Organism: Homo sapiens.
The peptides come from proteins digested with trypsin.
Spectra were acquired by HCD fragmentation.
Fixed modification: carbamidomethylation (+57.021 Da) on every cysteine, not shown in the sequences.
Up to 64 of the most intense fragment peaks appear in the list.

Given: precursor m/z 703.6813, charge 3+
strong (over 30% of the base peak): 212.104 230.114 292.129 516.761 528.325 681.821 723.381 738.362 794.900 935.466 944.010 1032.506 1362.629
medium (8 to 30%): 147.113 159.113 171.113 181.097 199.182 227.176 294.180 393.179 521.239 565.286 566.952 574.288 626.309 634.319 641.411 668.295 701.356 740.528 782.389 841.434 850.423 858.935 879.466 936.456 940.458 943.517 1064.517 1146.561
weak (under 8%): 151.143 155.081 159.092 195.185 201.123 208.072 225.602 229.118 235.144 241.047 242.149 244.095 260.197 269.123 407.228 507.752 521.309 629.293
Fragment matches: 147.113 -> y(1), 199.182 -> internal LL-CO, 201.123 -> internal LS, 212.104 -> b(2)-H2O, 227.176 -> internal LL, 230.114 -> b(2), 242.149 -> internal QL, 244.095 -> internal EN, 292.129 -> internal YQ, 393.179 -> b(3), 507.752 -> y(9)-H2O++, 516.761 -> y(9)++, 521.239 -> b(4), 629.293 -> y(11)-H2O++, 634.319 -> b(5), 681.821 -> y(12)++, 723.381 -> y(6), 738.362 -> y(13)++, 794.900 -> y(14)++, 850.423 -> y(15)-NH3++, 858.935 -> y(15)++, 935.466 -> y(8), 940.458 -> y(16)++, 1032.506 -> y(9), 1146.561 -> y(10), 1362.629 -> y(12)
Matches: {"(+43.01)-SVYQLLSENPPDGERFSK": 0.99}
Mods: carbamylation on the N-terminus | Calculated mass: 2108.0174 Da | Error: +2.2 ppm | Explained intensity: 68% | Cleavages seen: 10 of 17 | Taxon: Homo sapiens | Measured neutral mass: 2108.022 Da